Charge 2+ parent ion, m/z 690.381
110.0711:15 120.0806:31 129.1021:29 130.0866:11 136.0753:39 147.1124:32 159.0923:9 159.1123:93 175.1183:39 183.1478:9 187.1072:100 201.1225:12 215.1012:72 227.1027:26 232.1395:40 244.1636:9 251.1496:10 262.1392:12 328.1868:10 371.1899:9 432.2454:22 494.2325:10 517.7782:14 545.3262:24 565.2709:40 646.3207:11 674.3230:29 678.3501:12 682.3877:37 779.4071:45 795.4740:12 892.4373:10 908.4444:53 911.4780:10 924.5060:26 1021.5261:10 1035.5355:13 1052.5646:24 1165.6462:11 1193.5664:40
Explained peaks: a2 = 187.11, b2 = 215.10, y6 = 682.39, y1 = 147.11, y1-H2O = 129.10, y8 = 924.51, y5 = 545.33, y9 = 1052.56, y4 = 432.25, immonium H = 110.07, y9-H2O^2 = 517.78, y9-NH3 = 1035.54, y7 = 795.47, y2 = 262.14, y1-NH3 = 130.09, y10 = 1165.65, b3 = 328.19, internal LH = 251.15, internal IQE = 371.19
Rank 1: DVIQELHIGLDK, 99%
Bonds covered: 9 of 11 | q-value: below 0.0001 | Order taken from the database: D1-V2, G9-L10

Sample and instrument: Sample organism: Mus musculus. Sample conditions: strain: Pkd1 flox/flox; Pax8rtTA; TetOCre; material: primary kidney cell culture; extract: anti-Anks3 immunoprecipitate, 75 kDa gel band. The protein sample was treated with trypsin for digestion. These spectra were measured on Q Exactive Plus.